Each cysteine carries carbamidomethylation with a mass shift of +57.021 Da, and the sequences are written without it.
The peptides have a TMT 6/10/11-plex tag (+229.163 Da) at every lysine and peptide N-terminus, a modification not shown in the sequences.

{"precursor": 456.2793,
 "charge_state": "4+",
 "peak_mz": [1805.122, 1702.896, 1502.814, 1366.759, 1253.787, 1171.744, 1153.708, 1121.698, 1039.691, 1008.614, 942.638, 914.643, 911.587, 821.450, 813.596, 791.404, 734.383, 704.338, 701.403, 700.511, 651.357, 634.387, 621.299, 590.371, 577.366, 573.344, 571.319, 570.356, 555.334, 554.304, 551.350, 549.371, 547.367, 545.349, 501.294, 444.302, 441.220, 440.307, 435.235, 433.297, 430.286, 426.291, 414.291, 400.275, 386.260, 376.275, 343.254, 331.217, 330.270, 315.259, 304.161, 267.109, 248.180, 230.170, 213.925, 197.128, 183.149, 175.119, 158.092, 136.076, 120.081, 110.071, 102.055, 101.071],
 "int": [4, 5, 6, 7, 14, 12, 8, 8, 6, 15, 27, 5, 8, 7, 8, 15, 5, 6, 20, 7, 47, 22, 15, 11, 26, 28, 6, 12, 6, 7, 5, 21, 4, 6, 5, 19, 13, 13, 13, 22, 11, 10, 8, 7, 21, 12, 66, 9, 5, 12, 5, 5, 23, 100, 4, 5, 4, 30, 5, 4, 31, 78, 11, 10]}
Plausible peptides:
1) LTEQLKPLHER (99%)
Elemental formula: C76[13C]8H142N20[15N]2O22; Theoretical neutral mass: 1821.0878 Da; Explained intensity: 55%; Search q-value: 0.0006; Source protein: Dedicator of cytokinesis protein 5 (DOCK5, Q9H7D0); Protein's organism: Homo sapiens; Stretches of unproven order: none
Labelled peaks: y1 (175.119); y2 (304.161); y3 (441.220); y4 (554.304); y5 (651.357); y6 (1008.614); y7 (1121.698); b1 (343.254); b2 (444.302); b3 (573.344); b4 (701.403); b6 (1171.744); y1-17 (158.092); b2-18 (426.291); b3-18 (555.334); b6-18^2+ (577.366); a1 (315.259); a3 (545.349); int(HE) (267.109); Imm-Q (101.071); Imm-E (102.055); Imm-H (110.071); cleaved tag (230.170)

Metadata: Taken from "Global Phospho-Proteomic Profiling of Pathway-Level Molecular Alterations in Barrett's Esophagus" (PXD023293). The sample is from Homo sapiens. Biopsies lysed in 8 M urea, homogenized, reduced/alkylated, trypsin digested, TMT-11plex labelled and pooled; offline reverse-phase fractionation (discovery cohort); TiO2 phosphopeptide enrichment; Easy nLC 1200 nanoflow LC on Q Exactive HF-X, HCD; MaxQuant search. The digest was prepared with trypsin. Which instrument? Q Exactive HF-X. Processing: isotope clusters collapsed and converted to charge 1; other peaks left as measured.